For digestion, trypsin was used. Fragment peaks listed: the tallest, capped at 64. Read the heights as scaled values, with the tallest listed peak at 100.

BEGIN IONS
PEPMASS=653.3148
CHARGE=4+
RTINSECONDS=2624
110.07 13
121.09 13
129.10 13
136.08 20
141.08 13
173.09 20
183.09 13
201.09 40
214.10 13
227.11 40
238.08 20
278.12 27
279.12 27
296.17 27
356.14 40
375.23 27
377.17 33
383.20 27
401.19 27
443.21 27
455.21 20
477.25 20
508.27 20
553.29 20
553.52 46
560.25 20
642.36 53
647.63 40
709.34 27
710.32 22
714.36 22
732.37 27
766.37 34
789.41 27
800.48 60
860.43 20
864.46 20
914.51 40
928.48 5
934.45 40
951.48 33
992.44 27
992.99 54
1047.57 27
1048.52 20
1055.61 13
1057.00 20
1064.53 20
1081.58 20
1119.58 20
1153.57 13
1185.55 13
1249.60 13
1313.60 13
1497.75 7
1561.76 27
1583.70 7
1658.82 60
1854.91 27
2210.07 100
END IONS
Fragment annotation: 375.23 y3; 714.36 y6; 934.45 y8; 1313.60 y11; 1854.91 y16; 1057.00 y18^2+; 2210.07 y19; 766.37 y20^3+; 201.09 b2; 296.17 b3-H2O; 1658.82 b15-H2O; 173.09 a2; 110.07 H immonium; 136.08 Y immonium
Ranking:
- EALSPEEVQSVQEHLGYHSDSLR	probable, 90%
Molecular formula: C111H172N32O41
Calculated monoisotopic mass: 2609.2358 Da
Mass error: -2.2 ppm
Explained intensity: 29%
Bond coverage: 9 of 22
Neutral mass: 2609.230 Da